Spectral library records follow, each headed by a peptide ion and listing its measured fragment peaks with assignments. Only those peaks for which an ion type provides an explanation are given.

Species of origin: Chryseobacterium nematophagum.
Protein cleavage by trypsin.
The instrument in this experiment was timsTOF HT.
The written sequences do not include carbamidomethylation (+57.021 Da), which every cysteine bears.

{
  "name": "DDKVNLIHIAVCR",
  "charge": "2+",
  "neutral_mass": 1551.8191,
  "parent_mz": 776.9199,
  "peaks": [[430.230, 12, "a4"], [434.220, 11, "y3"], [440.212, 15, "b4-H2O"], [458.227, 26, "b4"], [505.253, 43, "y4"], [572.269, 21, "b5"], [618.340, 35, "y5"], [657.360, 14, "a6"], [668.323, 11, "b6-NH3"], [685.350, 34, "b6"], [755.398, 129, "y6"], [767.920, 13, "parent-H2O^2"], [768.406, 40, "parent-NH3^2"], [798.435, 36, "b7"], [868.484, 66, "y7"], [935.493, 17, "b8"], [981.568, 27, "y8"], [1048.583, 14, "b9"], [1095.607, 63, "y9"], [1194.678, 47, "y10"], [1322.778, 65, "y11"], [1437.800, 46, "y12"], [1552.829, 1000, "parent"]]
}
Conf.: 0.99

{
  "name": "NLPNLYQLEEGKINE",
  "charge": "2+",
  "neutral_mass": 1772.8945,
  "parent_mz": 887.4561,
  "peaks": [[262.106, 22, "y2"], [325.186, 40, "b3"], [375.187, 17, "y3"], [488.253, 31, "internal-PNLY"], [552.315, 47, "b5"], [560.305, 53, "y5"], [616.312, 33, "internal-PNLYQ"], [671.343, 21, "y6-H2O"], [689.349, 64, "y6"], [715.377, 48, "b6"], [729.397, 27, "internal-PNLYQL"], [764.884, 60, "y13-H2O^2"], [765.373, 23, "y13-NH3^2"], [818.392, 38, "y7"], [826.412, 18, "b7-NH3"], [843.434, 40, "b7"], [931.472, 25, "y8"], [956.519, 25, "b8"], [1042.508, 37, "y9-NH3"], [1059.539, 46, "y9"], [1222.595, 76, "y10"], [1318.654, 18, "y11-NH3"], [1335.682, 17, "y11"], [1399.720, 72, "b12"], [1529.758, 118, "y13-NH3"], [1546.777, 1000, "y13"], [1626.854, 28, "b14"], [1659.852, 45, "y14"]]
}
Conf.: 0.99